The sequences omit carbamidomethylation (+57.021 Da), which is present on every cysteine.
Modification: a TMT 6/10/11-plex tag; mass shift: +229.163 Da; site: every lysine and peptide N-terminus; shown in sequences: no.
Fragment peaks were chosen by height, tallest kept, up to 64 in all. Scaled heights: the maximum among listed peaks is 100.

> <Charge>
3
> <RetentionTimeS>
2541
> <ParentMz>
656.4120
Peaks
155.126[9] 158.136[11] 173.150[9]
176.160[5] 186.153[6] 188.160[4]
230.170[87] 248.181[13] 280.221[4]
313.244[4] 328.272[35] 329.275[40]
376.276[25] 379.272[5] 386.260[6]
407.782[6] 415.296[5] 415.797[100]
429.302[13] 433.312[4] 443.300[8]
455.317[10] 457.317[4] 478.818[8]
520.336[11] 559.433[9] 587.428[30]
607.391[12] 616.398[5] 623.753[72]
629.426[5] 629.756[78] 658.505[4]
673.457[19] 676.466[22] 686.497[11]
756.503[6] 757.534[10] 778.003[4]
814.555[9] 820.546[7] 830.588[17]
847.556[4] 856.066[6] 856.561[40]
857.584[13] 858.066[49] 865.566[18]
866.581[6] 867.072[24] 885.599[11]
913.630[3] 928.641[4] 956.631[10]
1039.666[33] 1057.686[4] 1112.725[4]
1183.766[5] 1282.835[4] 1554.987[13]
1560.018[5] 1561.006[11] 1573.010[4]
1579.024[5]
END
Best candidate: KVAGAAT[+79.9663]PKK
Certainty: confident
Modified residues: phosphorylation on T7
Elemental formula: C75[13C]16H160N17[15N]4O23P
Calculated mass: 1966.2152 Da
Precursor mass error: -0.5 ppm
Bond coverage: 8 of 9
Neutral mass: 1966.214 Da
Residues the ladder does not order: P8-K9
Assignments:
whole tag	230.170
y1	376.276
b3^2	379.272
b4^2	407.782
y3^2	415.797
b5^2	443.300
y4-H3PO4^2	457.317
b6^2	478.818
b7-H3PO4^2	520.336
a1	559.433
b1	587.428
precursor-H3PO4^3	623.753
a2	658.505
b2	686.497
b3	757.534
b4	814.555
y3	830.588
b5	885.599
y4-H3PO4	913.630
b6	956.631
b7-H3PO4	1039.666
y7-H3PO4	1112.725
y8-H3PO4	1183.766
y9-H3PO4	1282.835

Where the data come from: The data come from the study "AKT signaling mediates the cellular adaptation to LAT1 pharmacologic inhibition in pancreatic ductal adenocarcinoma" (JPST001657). The sample under study is from Homo sapiens. The proteins had been digested by trypsin. Tandem mass spectra were obtained on Q Exactive.